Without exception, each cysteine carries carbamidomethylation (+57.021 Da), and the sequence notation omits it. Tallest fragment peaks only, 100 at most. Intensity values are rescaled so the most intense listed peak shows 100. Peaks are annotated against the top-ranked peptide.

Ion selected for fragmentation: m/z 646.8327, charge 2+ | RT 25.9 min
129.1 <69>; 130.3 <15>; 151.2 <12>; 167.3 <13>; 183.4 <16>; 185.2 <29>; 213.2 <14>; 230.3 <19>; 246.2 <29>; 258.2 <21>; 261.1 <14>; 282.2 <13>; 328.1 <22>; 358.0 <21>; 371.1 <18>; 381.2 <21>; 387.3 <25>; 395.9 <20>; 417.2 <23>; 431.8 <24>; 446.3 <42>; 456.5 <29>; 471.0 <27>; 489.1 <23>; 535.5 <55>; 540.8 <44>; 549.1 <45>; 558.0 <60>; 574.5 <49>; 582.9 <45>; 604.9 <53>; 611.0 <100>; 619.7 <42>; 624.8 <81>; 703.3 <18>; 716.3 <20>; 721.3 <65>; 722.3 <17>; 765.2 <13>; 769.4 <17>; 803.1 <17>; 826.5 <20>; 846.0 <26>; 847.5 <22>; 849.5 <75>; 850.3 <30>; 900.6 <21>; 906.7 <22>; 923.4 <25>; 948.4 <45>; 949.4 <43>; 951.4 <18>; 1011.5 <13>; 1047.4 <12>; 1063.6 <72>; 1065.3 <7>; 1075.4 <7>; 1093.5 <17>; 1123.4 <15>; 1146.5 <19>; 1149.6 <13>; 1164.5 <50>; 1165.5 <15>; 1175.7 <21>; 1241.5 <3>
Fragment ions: y2 = 246.2; y4 = 446.3; y6 = 721.3; y7 = 849.5; y8 = 948.4; y9 = 1063.6; y10 = 1164.5; y10²⁺ = 582.9; b2 = 230.3; b7 = 847.5; b2-NH3 = 213.2; b3-NH3 = 328.1; b8-H2O = 900.6; y6 13C = 722.3; y7 13C = 850.3; y10 13C = 1165.5
Top hit: KTDVQFQAEAR
Reliability: high
Molecular formula: C55H89N17O19
Calculated monoisotopic mass: 1291.6521 Da
Error: -0.9 ppm
Matched intensity: 31%
Bonds covered: 7 of 10
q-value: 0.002
Observed mass: 1291.651 Da

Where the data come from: Source species: Danio rerio. Conditions of this sample: material: extracellular vesicles. The enzyme used for digestion was trypsin. Recorded with HCD fragmentation (instrument: LTQ Orbitrap). The fragment scans are low resolution (about ±0.5 m/z).